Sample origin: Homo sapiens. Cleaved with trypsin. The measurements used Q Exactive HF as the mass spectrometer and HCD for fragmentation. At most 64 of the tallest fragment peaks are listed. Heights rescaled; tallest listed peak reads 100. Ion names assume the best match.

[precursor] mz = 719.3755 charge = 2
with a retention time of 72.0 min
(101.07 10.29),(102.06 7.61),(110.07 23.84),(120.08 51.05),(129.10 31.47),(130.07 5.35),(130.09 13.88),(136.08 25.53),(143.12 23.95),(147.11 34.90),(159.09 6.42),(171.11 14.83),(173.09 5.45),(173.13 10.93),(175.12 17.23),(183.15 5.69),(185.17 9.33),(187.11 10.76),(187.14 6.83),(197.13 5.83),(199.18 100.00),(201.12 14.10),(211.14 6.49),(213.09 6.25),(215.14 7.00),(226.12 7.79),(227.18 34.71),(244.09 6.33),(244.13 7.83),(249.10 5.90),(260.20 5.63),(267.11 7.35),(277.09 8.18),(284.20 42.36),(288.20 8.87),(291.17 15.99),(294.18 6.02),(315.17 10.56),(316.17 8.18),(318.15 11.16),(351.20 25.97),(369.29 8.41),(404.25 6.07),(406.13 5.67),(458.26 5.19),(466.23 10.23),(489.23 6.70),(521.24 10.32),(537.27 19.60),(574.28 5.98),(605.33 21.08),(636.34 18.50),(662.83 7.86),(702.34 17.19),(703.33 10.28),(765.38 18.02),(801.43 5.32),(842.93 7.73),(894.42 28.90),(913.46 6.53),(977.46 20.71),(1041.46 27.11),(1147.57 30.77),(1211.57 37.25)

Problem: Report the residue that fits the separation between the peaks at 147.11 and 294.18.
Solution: The peaks are 147.07 apart, matching phenylalanine (F) with residue mass 147.07.

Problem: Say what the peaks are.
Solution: y1 +K at 147.11; y2 +F at 294.18; y3 +G at 351.20; y4 +D at 466.23; y5 +A at 537.27; y6 +V at 636.34; y7 +E at 765.38; y8 +E at 894.42; y9 +M[Oxidation] at 1041.46; y9^2+ at 521.24; y11 +GI at 1211.57; y12^2+ +I at 662.83; b2 +II at 227.18; b3 +G at 284.20; y1-H2O at 129.10; y1-NH3 at 130.09; y9-CH4SO at 977.46; y9-CH4SO^2+ at 489.23; y11-CH4SO at 1147.57; a2 at 199.18; int IG-CO at 143.12; int IG at 171.11; int ADG at 244.09; int M[Oxidation]E at 277.09; int GIM[Oxidation] at 318.15; int M[Oxidation]EE at 406.13; E immonium at 102.06; F immonium at 120.08

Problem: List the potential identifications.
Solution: {"IIGIM[Oxidation]EEVADGFK": 0.99}

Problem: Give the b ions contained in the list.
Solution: b2 and b3.

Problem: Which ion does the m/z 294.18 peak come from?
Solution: It is y2 at m/z 294.18: the last 2 residues (FK), charge 1+.